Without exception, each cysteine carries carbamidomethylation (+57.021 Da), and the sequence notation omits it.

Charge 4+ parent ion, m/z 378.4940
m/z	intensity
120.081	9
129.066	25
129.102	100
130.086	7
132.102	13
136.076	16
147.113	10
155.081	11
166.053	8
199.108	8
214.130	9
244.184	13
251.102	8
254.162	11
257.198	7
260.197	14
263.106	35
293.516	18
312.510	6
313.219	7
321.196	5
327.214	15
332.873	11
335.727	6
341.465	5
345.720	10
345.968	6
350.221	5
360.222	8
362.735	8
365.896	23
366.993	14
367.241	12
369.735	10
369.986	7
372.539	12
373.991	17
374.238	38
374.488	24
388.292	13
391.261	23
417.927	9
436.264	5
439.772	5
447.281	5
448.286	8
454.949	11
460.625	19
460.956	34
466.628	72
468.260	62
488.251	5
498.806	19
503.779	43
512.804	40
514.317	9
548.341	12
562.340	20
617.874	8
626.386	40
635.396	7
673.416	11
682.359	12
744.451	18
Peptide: RNRIIKNEVKKL (confidence 99%)
Modifications: none | Chemical formula: C66H123N23O17 | Matched intensity: 30% | Protein match: Large ribosomal subunit protein eL14 (RPL14, P50914) | Neutral mass: 1509.947 Da | Cleavage: one end was not made by the enzyme | Residues the ladder does not order: R1-R3
Interpreted peaks: y1 = 132.10, y2 = 260.20, y3 = 388.29, y4++ = 244.18, b3++ = 214.13, b5++ = 327.21, b6++ = 391.26, b7++ = 448.29, b8++ = 512.80, b9++ = 562.34, b10++ = 626.39, b10+++ = 417.93, b11+++ = 460.63, b7-NH3++ = 439.77, b10-NH3++ = 617.87, parent-H2O++++ = 373.99, parent-NH3++++ = 374.24, parent-NH3++++ 13C = 374.49

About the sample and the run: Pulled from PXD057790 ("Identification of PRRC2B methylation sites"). Taxon: Homo sapiens. The study asks whether arginines in the RG-rich regions of the human RNA-binding protein PRRC2B are methylated. HA-tagged PRRC2B was immunoprecipitated from transfected HEK 293T cells, digested with chymotrypsin and analysed by LC-MS/MS to map methylated arginines. Sample conditions: strain: HEK 293T; extract: chymotrypsin digest. Proteins were digested with chymotrypsin. The fragmentation method was HCD, and the measurements were made on Q Exactive.